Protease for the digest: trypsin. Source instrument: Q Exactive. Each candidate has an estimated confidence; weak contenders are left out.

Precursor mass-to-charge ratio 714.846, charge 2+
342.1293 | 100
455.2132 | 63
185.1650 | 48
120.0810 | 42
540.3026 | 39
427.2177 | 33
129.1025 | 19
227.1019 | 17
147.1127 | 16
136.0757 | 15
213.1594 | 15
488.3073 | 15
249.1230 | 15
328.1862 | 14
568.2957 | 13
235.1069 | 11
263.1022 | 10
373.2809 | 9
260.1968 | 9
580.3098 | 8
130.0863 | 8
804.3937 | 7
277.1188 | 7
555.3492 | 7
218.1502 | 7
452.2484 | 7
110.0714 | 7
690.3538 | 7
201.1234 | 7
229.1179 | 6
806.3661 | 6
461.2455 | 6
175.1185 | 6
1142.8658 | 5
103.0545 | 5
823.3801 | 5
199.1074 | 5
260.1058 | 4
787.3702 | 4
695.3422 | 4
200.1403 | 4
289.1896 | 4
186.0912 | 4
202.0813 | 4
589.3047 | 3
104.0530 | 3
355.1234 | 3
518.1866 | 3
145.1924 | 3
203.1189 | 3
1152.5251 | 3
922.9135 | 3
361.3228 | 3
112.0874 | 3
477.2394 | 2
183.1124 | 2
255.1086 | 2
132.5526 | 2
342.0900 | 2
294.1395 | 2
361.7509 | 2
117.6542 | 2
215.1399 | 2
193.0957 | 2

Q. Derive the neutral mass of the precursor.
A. 1427.677 Da, where the mass equals 2 times (m/z − 1.00728).

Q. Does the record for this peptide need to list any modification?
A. No, none to report.

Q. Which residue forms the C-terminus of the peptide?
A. Lysine [K].

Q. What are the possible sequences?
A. VIDFMQDGAYAAK - confident, 99%

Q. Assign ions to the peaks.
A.
104.0530 imm. M
120.0810 imm. F
129.1025 y1-H2O
130.0863 y1-NH3
136.0757 imm. Y
147.1127 y1
185.1650 a2
200.1403 y2-H2O
201.1234 y2-NH3
213.1594 b2
218.1502 y2
289.1896 y3
328.1862 b3
452.2484 y4
580.3098 y6
695.3422 y7
806.3661 y8-NH3

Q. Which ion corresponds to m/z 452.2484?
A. m/z 452.2484 = y4; the last 4 residues (YAAK), charge 1+.

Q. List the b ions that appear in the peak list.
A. b2 and b3.

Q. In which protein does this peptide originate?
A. Uncharacterized protein (BG04_3676, A0A0B6AZ13), residues 186 to 198.